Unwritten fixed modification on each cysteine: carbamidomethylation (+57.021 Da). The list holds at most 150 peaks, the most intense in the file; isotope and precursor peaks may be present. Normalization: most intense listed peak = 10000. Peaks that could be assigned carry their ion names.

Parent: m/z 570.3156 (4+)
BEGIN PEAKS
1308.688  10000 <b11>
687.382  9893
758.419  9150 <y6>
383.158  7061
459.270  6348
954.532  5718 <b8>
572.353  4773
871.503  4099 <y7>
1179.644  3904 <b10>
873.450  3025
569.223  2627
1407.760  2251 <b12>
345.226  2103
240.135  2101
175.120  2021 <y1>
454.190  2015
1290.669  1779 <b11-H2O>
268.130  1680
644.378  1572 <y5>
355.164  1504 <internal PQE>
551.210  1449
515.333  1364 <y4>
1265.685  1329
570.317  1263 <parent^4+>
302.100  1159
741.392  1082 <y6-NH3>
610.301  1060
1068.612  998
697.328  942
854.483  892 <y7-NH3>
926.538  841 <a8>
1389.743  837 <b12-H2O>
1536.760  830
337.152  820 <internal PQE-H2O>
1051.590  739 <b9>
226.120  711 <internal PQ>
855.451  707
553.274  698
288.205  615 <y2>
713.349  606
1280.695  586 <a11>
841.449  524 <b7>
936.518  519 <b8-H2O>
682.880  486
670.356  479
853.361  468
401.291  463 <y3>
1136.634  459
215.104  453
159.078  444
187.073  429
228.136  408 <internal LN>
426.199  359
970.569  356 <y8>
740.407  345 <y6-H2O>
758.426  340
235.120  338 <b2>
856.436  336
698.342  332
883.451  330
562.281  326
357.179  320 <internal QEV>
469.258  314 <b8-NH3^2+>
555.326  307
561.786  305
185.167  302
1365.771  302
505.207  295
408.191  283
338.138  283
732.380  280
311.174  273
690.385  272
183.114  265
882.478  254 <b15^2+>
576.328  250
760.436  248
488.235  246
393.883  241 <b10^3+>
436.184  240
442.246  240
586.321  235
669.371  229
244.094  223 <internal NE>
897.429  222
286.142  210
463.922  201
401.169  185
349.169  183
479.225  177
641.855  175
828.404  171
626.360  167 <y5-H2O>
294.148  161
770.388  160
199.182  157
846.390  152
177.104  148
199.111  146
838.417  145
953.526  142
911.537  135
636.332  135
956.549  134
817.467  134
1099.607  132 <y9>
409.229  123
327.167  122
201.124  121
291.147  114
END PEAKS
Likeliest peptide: HPIK(carb)HQGLPQEVLNENLLR
Posterior probability: 80%
Other possibilities: (carb)-HPIKHQGLPQEVLNENLLR (10%)
Localization is not certain.
Measured neutral mass: 2277.233 Da

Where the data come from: Species: Homo sapiens. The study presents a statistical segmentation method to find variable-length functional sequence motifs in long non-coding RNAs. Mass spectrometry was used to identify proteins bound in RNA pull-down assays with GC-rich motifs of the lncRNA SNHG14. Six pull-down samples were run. The protease used was trypsin. Analysis was carried out on Orbitrap Exploris 480. The peak lists were processed by MaxQuant, which moves fragments of known charge to their 1+ m/z.